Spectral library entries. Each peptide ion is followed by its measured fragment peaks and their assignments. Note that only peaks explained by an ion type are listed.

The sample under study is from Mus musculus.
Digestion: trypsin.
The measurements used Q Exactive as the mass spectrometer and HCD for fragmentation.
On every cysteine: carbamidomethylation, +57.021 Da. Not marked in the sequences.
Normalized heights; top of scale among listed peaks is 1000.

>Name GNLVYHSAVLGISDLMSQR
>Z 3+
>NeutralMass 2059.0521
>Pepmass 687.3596
Peak m/z	Abundance	annotation
104.05	51	imm. M
110.07	296	imm. H
112.09	46	imm. R-NH3
136.08	295	imm. Y
143.12	200	int. AV-CO
171.11	67	int. AV
172.07	78	b2
173.13	68	int. IS-CO
175.12	400	y1
201.12	59	int. IS
285.16	95	b3
301.13	59	int. YH
316.15	47	int. ISD
390.21	345	y3
521.25	460	y4
556.30	240	b11^2
634.34	423	y5
749.35	279	y6
836.39	1000	y7
842.41	109	b8
941.47	272	b9
1006.49	318	y9
1054.56	171	b10
1111.58	291	b11
1119.57	106	y10
$$$$
Confidence in the match: 99%